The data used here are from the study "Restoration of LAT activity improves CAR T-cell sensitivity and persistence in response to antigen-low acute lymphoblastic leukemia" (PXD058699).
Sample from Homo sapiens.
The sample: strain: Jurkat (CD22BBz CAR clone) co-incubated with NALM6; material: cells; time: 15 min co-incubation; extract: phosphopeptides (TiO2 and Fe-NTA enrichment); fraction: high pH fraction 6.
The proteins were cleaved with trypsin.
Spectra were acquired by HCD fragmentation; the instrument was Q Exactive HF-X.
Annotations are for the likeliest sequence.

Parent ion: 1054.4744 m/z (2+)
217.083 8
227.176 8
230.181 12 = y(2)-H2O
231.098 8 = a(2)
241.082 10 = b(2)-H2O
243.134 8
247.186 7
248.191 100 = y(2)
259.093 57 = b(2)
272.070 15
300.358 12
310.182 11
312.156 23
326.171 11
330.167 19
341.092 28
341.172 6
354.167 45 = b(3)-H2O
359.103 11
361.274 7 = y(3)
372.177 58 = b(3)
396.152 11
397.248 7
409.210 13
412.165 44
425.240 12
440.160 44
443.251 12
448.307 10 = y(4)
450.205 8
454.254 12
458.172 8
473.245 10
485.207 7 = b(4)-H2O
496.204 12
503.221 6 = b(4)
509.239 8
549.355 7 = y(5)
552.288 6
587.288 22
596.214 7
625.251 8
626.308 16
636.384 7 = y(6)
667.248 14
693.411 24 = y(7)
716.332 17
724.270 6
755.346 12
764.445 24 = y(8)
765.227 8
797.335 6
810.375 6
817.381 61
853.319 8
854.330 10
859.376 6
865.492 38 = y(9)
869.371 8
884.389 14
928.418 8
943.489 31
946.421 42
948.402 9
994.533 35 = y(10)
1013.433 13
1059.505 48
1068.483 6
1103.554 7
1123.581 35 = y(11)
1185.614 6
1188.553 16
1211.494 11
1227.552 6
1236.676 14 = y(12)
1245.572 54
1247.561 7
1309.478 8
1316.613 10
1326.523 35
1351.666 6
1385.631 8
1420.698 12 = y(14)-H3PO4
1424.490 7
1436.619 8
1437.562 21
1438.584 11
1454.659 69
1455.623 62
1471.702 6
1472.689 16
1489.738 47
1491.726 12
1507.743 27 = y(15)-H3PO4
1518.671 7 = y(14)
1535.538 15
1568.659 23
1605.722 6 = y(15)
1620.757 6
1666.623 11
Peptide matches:
1. EELMSS[+79.9663]DLEETAGSTSIPK[+4.0251], 0.60
2. EELMS[+79.9663]SDLEETAGSTSIPK[+4.0251], 0.40
These differ only in where the modification sits.
From protein: Nucleolar protein 56 (NOP56, O00567); Protein's organism: Homo sapiens; Neutral mass: 2106.934 Da